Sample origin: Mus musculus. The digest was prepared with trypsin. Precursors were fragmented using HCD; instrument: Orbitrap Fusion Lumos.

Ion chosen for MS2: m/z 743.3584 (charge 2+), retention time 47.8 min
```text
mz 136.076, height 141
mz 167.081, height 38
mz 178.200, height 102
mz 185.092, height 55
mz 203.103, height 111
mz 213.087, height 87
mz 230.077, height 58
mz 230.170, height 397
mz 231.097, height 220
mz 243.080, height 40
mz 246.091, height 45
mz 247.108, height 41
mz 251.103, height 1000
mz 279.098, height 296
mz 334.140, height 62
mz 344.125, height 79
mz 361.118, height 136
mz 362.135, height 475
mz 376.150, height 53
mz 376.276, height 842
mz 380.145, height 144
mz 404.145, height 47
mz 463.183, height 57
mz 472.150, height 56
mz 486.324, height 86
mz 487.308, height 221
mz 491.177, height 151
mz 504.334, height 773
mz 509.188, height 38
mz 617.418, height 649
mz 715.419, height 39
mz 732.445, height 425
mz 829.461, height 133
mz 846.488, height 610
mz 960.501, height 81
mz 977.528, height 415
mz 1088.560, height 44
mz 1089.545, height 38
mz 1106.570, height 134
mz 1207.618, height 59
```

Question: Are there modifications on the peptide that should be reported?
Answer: Yes. Modification list: a TMT 6/10/11-plex tag on K10.

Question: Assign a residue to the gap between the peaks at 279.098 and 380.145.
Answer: It works out to 101.047, which fits threonine (T) (residue mass 101.048).

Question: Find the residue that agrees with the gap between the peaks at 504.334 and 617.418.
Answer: The spacing of 113.084 matches leucine or isoleucine (L/I), whose residue mass is 113.084.

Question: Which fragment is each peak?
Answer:
y1 +K[+229.1629] 376.28
y2 +Q 504.33
y3 +L 617.42
y4 +D 732.45
y5 +N 846.49
y6 +M 977.53
y7 +E 1106.57
y8 +T 1207.62
b2 +DY 279.10
b3 +T 380.15
b4 +E 509.19
y2-H2O 486.32
y2-NH3 487.31
y4-NH3 715.42
y5-NH3 829.46
y6-NH3 960.50
y7-H2O 1088.56
y7-NH3 1089.55
b3-H2O 362.14
b4-H2O 491.18
a2 251.10
internal TE-CO 203.10
internal TE-H2O 213.09
internal ND 230.08
internal TE 231.10
internal MN 246.09
internal MND 361.12
immonium Y 136.08
cleaved tag 230.17

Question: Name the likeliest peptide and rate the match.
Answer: DYTEMNDLQK[+229.1629]
Confidence: secure

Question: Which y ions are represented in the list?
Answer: y1, y2, y3, y4, y5, y6, y7 and y8.